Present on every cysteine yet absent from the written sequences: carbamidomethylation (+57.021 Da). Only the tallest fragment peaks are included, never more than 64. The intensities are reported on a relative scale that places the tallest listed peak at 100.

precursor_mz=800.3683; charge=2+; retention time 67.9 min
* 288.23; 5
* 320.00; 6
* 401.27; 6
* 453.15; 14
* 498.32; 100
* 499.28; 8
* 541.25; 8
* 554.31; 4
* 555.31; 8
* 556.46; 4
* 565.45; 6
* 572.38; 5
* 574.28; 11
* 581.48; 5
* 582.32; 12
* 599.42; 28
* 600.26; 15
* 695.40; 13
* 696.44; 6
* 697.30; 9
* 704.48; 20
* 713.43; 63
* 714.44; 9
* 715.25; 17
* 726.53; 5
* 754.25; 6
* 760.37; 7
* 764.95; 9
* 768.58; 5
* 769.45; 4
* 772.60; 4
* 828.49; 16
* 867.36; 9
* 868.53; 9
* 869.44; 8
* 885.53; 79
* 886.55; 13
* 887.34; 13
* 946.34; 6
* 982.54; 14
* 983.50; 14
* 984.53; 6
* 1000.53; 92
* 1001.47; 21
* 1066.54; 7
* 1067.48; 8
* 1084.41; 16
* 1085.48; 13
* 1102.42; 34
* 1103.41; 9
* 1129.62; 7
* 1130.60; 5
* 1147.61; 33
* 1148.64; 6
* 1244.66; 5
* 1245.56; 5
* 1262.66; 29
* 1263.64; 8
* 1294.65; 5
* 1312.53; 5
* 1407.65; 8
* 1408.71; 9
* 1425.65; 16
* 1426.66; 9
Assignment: SSYDFDGDNTPIIR [very strong, 99%]
Formula: C69H102N18O26 | Error: +0.5 ppm | Explained intensity: 82% | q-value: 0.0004 | Cleavage: one end was not made by the enzyme
Explained peaks: {"288.23": "y2", "401.27": "y3", "453.15": "b4", "498.32": "y4", "499.28": "y4 iso1", "565.45": "y10-H2O²⁺", "572.38": "a5", "574.28": "y10²⁺", "581.48": "y5-H2O", "582.32": "b5-H2O or y5-NH3", "599.42": "y5", "600.26": "b5", "695.40": "y6-H2O", "697.30": "b6-H2O", "704.48": "y12-H2O²⁺", "713.43": "y6", "714.44": "y6 iso1", "715.25": "b6", "754.25": "b7-H2O", "828.49": "y7", "885.53": "y8", "886.55": "y8 iso1", "887.34": "b8", "982.54": "y9-H2O", "983.50": "y9-NH3 or b9-H2O", "1000.53": "y9", "1084.41": "b10-H2O", "1085.48": "b10-H2O iso1", "1102.42": "b10", "1103.41": "b10 iso1", "1129.62": "y10-H2O", "1147.61": "y10", "1148.64": "y10 iso1", "1244.66": "y11-H2O", "1262.66": "y11", "1263.64": "y11 iso1", "1294.65": "b12-H2O", "1312.53": "b12", "1408.71": "y12-NH3 or b13-NH3", "1425.65": "y12 or b13"}

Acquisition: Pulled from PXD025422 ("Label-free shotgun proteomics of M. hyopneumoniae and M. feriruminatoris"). Species in the dataset: Mesomycoplasma hyopneumoniae 232 and Mycoplasma feriruminatoris. Sample conditions: strain: 232; material: cells; medium: Hayflick medium without glucose with 0.5% sodium pyruvate; time: 48 h growth. Protease: trypsin. Instrument used: LTQ Orbitrap Velos. Fragmentation used: CID. Low-resolution MS/MS; allow 0.5 m/z on fragment masses.